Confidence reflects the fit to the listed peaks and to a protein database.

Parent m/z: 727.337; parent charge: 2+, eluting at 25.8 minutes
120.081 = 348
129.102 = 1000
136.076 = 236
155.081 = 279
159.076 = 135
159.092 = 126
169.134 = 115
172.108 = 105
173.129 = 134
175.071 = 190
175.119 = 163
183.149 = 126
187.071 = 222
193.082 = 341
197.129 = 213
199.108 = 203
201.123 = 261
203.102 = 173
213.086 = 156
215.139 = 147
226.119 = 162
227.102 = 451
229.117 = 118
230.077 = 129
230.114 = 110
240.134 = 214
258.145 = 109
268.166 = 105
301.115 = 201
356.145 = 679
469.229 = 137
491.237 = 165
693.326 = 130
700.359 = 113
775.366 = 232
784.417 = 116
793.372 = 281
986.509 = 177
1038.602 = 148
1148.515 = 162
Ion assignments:
193.082	y2 +SS
187.071	b2 +GE
793.372	b7
1148.515	b10 +PEE
175.071	y2-H2O
775.366	b7-H2O
159.076	a2
356.145	internal-PEE
469.229	internal-PEEI
120.081	immonium F
Candidate: GEEKTFTPEEISS
Confidence: more likely than not, 80%

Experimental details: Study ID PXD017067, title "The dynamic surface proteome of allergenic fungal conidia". Sample conditions: organism: Alternaria alternata; material: resting conidia. The enzyme used for digestion was trypsin. Which instrument? Q Exactive.